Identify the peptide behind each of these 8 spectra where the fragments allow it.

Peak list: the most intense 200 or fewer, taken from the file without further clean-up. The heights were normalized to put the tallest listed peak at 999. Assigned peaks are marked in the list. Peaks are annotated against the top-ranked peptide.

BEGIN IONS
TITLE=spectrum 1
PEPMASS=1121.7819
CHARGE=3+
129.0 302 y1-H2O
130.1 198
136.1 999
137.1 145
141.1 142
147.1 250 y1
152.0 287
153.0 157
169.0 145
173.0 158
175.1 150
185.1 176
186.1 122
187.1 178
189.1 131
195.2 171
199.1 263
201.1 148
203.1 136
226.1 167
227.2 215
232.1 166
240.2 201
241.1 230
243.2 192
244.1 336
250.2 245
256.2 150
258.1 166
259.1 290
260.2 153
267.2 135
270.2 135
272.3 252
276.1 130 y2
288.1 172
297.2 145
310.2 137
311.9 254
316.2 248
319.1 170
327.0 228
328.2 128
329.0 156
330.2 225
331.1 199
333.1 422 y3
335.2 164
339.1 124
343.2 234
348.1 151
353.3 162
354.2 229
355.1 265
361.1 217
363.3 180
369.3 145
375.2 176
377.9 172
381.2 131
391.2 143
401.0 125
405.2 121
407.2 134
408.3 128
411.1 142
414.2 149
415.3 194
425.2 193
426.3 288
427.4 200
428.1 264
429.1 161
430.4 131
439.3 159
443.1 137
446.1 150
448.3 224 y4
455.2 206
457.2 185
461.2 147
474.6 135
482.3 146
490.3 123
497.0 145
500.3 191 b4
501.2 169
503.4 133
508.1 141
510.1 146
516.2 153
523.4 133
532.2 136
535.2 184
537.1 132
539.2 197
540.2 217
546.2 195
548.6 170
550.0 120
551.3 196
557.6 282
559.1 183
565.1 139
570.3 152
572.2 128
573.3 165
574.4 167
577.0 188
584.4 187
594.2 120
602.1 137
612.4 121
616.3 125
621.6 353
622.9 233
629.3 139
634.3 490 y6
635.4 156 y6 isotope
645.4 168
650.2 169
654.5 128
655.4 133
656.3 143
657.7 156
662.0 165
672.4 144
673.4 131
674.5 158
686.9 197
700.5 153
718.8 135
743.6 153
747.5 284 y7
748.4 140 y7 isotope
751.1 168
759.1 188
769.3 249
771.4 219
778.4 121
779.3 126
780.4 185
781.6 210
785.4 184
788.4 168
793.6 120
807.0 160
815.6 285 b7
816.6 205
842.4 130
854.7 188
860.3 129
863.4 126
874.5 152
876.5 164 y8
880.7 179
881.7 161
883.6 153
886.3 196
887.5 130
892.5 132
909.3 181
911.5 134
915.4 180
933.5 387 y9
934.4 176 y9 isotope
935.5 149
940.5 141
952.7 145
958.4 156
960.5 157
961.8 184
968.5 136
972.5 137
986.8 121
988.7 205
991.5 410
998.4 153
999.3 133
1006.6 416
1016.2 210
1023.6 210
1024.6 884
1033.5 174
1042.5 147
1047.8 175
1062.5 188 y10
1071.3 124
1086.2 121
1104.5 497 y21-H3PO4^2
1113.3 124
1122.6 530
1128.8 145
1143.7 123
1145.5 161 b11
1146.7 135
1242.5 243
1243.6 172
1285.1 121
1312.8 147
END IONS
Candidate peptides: {"KLEEGEEVSGSDIS[+79.9663]GSEEDDEEGELGEDGEK": 0.35, "KLEEGEEVSGSDISGS[+79.9663]EEDDEEGELGEDGEK": 0.25, "KLEEGEEVS[+79.9663]GSDISGSEEDDEEGELGEDGEK": 0.20, "KLEEGEEVSGS[+79.9663]DISGSEEDDEEGELGEDGEK": 0.20}
Same sequence; the site is what is uncertain.
Protein match: Kinesin-like protein KIF3A (Kif3a, P28741) | Position in protein: 373-403

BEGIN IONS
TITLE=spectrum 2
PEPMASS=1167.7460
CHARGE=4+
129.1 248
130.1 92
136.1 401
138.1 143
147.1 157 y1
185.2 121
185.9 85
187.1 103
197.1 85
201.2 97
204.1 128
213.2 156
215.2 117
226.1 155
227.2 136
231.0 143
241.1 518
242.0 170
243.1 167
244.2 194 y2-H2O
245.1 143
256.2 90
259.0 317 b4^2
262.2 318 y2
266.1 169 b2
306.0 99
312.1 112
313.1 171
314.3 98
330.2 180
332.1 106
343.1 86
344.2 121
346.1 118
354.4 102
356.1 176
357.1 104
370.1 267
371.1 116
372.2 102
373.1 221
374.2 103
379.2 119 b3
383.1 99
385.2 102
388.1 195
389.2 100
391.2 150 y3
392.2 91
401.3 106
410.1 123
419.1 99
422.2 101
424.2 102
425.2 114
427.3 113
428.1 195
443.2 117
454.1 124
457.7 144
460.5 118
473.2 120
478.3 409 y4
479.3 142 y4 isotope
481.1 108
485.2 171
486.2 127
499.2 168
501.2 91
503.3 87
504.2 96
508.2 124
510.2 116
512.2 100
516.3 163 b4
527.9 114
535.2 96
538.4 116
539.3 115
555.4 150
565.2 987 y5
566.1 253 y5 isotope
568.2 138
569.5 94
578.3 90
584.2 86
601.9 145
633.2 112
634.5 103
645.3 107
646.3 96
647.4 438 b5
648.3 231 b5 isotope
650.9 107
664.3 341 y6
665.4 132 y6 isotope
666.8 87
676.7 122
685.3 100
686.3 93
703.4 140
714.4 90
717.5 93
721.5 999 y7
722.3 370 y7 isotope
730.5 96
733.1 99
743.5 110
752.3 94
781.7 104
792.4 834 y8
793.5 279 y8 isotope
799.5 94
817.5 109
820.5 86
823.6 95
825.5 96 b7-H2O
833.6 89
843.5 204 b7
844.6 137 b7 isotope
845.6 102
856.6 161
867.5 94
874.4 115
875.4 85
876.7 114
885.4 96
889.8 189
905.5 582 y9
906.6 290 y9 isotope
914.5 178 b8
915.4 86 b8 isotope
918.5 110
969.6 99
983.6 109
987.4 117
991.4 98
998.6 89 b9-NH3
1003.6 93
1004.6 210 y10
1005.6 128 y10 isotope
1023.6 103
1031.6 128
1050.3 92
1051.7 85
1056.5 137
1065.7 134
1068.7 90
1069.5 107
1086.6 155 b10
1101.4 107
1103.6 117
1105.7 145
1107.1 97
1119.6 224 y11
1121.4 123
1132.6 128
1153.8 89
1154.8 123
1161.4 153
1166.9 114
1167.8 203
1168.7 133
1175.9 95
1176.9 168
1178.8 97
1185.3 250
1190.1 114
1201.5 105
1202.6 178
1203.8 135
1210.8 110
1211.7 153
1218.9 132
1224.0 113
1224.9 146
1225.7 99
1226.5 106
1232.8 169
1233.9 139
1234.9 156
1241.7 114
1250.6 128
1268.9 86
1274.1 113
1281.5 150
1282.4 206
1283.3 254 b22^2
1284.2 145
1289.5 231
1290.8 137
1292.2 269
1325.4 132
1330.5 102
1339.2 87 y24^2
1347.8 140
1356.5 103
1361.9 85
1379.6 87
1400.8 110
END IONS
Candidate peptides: {"HQLHMPVATADES[+79.9663]PTS[+79.9663]EGEEEELLLEEEEEDVLAGVSSEDK": 0.45, "HQLHMPVATADES[+79.9663]PT[+79.9663]SEGEEEELLLEEEEEDVLAGVSSEDK": 0.30, "HQLHMPVAT[+79.9663]ADES[+79.9663]PTSEGEEEELLLEEEEEDVLAGVSSEDK": 0.10, "HQLHMPVATADESPT[+79.9663]S[+79.9663]EGEEEELLLEEEEEDVLAGVSSEDK": 0.05}
Same sequence; the site is what is uncertain.
Protein match: MPN domain-containing protein (Mpnd, Q3TV65) | Position in protein: 156-196

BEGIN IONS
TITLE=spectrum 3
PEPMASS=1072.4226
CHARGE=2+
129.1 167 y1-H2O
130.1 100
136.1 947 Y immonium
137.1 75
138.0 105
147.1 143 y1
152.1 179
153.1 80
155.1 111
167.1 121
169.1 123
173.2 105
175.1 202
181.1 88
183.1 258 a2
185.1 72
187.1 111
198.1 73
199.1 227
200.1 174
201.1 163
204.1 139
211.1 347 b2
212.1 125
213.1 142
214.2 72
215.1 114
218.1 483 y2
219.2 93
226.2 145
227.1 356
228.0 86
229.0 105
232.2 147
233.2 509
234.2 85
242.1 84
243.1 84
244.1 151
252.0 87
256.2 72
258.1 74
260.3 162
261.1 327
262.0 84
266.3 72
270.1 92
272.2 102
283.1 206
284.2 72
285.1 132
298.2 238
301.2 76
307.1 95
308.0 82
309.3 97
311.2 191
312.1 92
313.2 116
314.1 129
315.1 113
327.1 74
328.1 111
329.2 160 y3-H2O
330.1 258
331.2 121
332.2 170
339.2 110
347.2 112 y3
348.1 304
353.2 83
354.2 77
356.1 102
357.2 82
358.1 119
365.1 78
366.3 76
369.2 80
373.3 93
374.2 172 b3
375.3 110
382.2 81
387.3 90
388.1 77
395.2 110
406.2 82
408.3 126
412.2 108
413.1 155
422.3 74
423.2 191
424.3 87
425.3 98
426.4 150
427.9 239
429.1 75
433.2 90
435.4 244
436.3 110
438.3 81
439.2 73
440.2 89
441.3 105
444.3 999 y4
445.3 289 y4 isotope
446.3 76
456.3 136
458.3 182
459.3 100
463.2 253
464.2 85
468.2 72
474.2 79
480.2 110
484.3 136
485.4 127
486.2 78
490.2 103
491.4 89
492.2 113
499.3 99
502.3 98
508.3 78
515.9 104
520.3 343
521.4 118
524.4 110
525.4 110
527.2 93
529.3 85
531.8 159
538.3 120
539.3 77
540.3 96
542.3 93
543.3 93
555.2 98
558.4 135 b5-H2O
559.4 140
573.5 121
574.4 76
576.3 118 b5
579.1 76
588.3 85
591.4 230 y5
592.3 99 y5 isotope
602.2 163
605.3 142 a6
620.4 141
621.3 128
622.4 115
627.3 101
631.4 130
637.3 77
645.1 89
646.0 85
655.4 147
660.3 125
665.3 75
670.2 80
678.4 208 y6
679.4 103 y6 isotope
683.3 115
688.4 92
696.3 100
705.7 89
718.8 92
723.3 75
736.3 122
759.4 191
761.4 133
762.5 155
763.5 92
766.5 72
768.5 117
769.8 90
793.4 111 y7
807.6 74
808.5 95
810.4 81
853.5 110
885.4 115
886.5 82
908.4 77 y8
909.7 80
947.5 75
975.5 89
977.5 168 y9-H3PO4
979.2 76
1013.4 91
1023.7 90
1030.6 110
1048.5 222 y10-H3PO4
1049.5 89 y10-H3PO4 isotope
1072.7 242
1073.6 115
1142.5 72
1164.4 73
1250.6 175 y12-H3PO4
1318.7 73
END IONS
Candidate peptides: {"LPYSDGYSDAS[+79.9663]DDSFPEAK": 0.85, "LPYSDGYS[+79.9663]DASDDSFPEAK": 0.05, "LPYSDGYSDASDDS[+79.9663]FPEAK": 0.05}
Same sequence; the site is what is uncertain.
Protein match: CTP synthase 2 (Ctps2, P70303) | Position in protein: 561-579

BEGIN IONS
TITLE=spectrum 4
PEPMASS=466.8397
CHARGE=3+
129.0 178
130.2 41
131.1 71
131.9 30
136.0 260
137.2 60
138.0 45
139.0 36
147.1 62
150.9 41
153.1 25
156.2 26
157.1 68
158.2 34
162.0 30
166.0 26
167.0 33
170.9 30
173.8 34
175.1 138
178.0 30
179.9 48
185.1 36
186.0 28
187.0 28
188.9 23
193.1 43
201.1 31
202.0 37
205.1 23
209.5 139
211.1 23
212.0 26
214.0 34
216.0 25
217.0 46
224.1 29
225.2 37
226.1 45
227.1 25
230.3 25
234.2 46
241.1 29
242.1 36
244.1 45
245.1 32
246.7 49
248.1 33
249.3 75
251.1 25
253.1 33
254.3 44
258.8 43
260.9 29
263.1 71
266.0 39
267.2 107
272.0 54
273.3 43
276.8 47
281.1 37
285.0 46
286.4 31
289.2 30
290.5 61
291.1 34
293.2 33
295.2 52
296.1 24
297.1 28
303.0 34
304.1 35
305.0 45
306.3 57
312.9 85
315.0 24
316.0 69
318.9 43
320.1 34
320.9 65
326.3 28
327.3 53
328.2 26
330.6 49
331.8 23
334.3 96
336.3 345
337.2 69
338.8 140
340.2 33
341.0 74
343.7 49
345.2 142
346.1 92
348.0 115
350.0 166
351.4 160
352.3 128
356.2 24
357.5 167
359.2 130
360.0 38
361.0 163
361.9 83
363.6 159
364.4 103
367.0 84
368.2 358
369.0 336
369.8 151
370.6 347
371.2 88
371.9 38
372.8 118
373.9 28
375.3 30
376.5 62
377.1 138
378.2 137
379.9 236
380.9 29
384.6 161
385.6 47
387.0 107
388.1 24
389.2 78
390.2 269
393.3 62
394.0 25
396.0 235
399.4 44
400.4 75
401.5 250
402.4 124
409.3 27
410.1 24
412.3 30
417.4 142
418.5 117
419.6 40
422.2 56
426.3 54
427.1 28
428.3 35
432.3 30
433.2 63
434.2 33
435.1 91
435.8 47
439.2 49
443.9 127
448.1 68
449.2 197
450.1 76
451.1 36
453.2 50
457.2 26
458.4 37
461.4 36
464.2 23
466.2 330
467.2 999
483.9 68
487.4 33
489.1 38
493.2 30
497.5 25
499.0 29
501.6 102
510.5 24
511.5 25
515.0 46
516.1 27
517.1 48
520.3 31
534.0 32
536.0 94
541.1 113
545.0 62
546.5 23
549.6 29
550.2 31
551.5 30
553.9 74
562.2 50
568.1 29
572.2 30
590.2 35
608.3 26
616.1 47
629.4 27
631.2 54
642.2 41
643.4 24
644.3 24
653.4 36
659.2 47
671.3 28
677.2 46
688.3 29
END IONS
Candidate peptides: none found

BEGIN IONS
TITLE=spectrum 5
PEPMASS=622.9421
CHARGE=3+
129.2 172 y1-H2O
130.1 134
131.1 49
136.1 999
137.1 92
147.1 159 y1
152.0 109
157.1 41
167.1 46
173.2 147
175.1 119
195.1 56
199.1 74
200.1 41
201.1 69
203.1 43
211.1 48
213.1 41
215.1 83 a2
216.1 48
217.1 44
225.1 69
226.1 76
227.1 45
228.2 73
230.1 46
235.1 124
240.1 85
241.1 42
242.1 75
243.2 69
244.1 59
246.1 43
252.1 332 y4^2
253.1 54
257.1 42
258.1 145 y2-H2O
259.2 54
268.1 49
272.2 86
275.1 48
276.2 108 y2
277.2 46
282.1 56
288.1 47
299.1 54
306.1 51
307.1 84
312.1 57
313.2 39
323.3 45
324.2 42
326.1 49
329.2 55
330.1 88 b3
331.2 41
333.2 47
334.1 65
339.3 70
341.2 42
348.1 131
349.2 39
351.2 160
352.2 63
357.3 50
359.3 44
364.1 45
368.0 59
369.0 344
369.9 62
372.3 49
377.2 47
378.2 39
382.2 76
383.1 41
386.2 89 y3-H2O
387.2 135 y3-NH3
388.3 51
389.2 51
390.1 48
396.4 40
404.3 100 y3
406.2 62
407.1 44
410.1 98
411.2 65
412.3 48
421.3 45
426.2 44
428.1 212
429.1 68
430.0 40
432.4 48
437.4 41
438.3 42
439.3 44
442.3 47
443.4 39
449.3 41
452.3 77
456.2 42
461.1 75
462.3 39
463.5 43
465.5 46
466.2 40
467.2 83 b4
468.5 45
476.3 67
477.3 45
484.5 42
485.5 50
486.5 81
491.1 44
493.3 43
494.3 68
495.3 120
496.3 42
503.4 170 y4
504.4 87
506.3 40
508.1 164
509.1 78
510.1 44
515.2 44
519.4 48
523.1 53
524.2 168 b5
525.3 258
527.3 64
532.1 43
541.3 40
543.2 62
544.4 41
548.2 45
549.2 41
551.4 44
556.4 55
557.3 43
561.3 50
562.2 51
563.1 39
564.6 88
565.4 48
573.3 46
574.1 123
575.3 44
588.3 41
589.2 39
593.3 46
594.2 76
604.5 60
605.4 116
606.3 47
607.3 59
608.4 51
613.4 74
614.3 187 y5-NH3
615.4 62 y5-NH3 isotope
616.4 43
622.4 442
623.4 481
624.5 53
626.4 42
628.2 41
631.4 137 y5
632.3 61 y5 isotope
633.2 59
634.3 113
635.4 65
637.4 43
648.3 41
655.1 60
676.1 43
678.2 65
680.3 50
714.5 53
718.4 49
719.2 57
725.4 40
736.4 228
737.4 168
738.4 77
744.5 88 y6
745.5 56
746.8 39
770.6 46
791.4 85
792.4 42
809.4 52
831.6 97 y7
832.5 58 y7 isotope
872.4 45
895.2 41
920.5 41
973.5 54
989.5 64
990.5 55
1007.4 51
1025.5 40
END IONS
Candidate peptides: {"LESHGSS[+79.9663]EESLQVQEK": 0.55, "LESHGS[+79.9663]SEESLQVQEK": 0.30, "LESHGSSEES[+79.9663]LQVQEK": 0.10}
Same sequence; the site is what is uncertain.
Protein match: Versican core protein (Vcan, Q62059) | Position in protein: 2580-2595

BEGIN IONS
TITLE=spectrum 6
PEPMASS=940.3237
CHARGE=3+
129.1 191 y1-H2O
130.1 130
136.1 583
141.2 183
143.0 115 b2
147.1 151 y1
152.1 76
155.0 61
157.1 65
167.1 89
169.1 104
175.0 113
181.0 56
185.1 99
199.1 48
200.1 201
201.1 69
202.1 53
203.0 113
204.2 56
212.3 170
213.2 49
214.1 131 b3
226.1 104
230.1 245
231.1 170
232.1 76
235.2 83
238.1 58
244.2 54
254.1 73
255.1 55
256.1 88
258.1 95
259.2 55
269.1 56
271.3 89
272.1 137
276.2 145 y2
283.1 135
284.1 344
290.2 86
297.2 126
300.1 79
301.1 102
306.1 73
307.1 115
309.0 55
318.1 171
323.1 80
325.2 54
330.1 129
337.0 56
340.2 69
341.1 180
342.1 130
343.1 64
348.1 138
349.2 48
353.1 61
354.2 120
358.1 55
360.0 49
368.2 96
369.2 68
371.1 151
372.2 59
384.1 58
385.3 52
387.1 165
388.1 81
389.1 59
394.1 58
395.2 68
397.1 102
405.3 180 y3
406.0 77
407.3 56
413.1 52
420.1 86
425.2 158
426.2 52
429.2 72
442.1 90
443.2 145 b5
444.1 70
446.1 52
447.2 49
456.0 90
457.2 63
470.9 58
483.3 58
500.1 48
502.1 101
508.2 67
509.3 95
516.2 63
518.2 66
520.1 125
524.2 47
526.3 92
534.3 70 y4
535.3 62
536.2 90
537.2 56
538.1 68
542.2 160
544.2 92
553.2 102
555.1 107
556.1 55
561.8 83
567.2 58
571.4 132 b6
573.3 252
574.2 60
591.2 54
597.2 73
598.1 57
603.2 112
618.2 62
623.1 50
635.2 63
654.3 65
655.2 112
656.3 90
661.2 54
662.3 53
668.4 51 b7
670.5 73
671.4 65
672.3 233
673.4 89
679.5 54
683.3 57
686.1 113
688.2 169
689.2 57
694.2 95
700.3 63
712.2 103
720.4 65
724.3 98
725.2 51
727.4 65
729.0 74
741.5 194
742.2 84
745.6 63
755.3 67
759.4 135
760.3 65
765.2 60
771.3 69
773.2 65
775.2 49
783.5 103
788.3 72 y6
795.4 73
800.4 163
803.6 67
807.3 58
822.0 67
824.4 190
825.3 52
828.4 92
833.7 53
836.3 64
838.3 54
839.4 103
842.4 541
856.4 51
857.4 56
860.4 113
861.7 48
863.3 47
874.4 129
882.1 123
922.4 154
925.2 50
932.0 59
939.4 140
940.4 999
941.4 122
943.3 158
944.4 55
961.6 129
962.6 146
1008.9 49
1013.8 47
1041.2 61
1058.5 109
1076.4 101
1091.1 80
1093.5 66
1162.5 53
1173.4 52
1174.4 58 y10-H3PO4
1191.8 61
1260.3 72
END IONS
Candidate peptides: {"AAAQTQPADSSDDSSDDSDS[+79.9663]SS[+79.9663]EEEK": 0.25, "AAAQTQPADSSDDSSDDSDS[+79.9663]S[+79.9663]SEEEK": 0.15, "AAAQTQPADSSDDSSDDS[+79.9663]DSSS[+79.9663]EEEK": 0.10, "AAAQTQPADSSDDSSDDSDSS[+79.9663]S[+79.9663]EEEK": 0.10, "something else": 0.40}
Same sequence; the site is what is uncertain.

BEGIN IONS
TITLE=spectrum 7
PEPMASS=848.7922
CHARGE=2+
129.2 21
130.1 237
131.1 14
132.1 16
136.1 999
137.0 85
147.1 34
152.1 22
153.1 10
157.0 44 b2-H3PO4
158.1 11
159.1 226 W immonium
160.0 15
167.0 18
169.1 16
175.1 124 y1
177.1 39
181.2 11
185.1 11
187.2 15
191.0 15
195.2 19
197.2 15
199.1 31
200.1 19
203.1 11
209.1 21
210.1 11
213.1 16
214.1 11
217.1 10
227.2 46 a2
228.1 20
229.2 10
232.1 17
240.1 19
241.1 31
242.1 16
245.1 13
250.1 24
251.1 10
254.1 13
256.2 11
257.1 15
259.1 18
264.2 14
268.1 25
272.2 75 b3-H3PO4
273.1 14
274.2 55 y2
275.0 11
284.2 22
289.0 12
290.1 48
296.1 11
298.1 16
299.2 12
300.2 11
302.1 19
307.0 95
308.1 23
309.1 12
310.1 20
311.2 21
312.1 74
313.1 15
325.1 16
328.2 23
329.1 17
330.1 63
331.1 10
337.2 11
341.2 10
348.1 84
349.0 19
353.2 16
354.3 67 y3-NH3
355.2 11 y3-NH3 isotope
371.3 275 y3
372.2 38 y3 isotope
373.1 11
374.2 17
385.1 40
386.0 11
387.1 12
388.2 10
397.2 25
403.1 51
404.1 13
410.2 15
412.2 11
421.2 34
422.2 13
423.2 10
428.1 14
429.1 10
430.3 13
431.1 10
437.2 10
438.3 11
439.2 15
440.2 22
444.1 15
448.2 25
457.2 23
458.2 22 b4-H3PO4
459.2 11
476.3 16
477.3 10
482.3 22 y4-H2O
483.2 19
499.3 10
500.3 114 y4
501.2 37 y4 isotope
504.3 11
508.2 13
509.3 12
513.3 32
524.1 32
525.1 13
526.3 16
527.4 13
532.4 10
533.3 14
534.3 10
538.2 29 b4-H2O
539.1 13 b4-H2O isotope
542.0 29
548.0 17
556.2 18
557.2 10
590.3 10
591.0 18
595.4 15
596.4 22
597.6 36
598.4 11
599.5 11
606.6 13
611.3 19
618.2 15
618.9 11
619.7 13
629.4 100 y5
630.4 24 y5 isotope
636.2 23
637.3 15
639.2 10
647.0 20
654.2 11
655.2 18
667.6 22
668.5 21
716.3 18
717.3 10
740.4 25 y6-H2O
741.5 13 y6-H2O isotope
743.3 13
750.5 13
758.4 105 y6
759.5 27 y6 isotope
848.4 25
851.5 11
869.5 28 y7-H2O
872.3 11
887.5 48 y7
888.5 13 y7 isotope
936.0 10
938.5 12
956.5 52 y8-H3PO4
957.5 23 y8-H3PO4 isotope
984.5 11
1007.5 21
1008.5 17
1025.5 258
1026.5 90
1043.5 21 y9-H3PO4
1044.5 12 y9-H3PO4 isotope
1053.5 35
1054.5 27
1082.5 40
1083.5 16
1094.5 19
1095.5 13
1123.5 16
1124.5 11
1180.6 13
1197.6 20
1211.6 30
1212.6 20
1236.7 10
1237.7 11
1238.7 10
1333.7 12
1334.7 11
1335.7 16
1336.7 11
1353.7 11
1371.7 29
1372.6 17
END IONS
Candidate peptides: {"SS[+79.9663]DWSS[+79.9663]EEEEPVR": 0.50, "S[+79.9663]SDWSS[+79.9663]EEEEPVR": 0.25, "SSDWS[+79.9663]S[+79.9663]EEEEPVR": 0.15, "SS[+79.9663]DWS[+79.9663]SEEEEPVR": 0.05}
Same sequence; the site is what is uncertain.
Protein match: Atlastin-1 (Atl1, Q8BH66) | Position in protein: 18-30

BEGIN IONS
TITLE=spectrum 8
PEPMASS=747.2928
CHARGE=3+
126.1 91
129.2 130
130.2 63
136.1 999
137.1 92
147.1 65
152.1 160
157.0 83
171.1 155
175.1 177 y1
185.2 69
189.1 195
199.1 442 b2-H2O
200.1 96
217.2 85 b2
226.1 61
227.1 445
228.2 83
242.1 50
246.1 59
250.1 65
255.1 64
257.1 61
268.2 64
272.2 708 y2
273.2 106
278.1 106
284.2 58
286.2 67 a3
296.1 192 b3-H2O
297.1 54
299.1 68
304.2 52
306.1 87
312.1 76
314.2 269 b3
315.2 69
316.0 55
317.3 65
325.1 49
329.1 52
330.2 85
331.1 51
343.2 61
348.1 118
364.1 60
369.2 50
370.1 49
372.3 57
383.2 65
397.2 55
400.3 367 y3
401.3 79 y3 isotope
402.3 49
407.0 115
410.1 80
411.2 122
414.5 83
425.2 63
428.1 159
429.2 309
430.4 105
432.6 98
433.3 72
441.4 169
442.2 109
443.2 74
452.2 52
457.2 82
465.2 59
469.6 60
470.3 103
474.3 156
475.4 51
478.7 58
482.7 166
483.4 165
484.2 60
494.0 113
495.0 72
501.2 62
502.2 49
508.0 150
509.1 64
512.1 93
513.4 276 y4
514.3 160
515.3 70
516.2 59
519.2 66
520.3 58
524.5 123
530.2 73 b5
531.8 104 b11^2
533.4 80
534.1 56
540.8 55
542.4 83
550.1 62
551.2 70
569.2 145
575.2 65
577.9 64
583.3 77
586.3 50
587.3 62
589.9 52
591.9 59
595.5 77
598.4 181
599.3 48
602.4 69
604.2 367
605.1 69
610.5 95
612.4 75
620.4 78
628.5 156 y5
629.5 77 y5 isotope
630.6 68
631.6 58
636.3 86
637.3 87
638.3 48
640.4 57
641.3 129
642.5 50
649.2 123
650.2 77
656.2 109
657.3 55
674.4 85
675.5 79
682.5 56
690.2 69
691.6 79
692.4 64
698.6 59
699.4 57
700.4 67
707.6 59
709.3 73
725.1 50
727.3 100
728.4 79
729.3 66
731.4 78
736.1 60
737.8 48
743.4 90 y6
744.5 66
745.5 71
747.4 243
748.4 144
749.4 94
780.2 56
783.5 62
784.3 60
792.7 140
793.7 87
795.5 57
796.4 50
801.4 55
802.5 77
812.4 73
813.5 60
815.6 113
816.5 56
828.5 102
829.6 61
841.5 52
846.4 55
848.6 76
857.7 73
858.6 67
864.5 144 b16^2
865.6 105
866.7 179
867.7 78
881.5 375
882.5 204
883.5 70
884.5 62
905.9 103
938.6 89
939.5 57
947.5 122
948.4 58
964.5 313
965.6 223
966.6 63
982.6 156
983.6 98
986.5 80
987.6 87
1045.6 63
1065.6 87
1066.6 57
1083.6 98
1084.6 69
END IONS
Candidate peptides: {"ESPESDTGSATTS[+79.9663]S[+79.9663]DDIKPR": 0.20, "ESPESDTGSATT[+79.9663]SS[+79.9663]DDIKPR": 0.15, "ESPESDTGSAT[+79.9663]TSS[+79.9663]DDIKPR": 0.10, "ESPES[+79.9663]DTGSATTSS[+79.9663]DDIKPR": 0.05, "something else": 0.50}
Same sequence; the site is what is uncertain.

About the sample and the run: This sample is of Mus musculus origin. The instrument used was Orbitrap Fusion Lumos. MS2 resolution: low (0.5 m/z tolerance).